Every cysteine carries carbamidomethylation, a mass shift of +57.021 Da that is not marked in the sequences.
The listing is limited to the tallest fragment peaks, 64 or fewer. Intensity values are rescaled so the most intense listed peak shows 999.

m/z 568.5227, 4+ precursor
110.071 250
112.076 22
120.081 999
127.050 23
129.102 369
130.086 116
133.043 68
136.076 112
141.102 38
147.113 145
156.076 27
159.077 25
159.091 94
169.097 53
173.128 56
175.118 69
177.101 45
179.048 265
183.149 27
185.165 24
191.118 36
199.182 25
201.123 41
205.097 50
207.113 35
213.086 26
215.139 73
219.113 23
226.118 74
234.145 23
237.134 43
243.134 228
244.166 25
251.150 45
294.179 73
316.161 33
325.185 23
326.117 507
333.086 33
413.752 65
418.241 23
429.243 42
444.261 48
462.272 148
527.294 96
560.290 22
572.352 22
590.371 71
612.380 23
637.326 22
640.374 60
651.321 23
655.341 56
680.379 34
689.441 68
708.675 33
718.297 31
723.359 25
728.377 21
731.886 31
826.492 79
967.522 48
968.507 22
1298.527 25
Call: FGDCSNKECSFLHVKPAFK
Match probability: 0.99
Theoretical neutral mass: 2270.0612 Da; Precursor mass error: +0.2 ppm; Cleavages seen: 10 of 18; Observed mass: 2270.062 Da; Order not shown by the fragments: C4-K7, E8-L12, P16-A17
Ion assignments:
ion	m/z
immonium H	110.071
immonium F	120.081
y1-H2O	129.102
y1-NH3	130.086
immonium C(cam)	133.043
PA-CO internal	141.102
y1	147.113
PA internal	169.097
a2	177.101
AF-CO internal	191.118
b2	205.097
AF internal	219.113
HV internal	237.134
LH internal	251.150
y2	294.179
GDC internal	333.086
y7 2+	413.752
y4-H2O	444.261
y4	462.272
y5	590.371
y16 3+	651.321
y6	689.441
y18 3+	708.675
y12-NH3 2+	723.359
y12 2+	731.886
y7	826.492

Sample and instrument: Sample conditions: run type: standard. Fragmentation | HCD. The sample consists of synthetic peptides.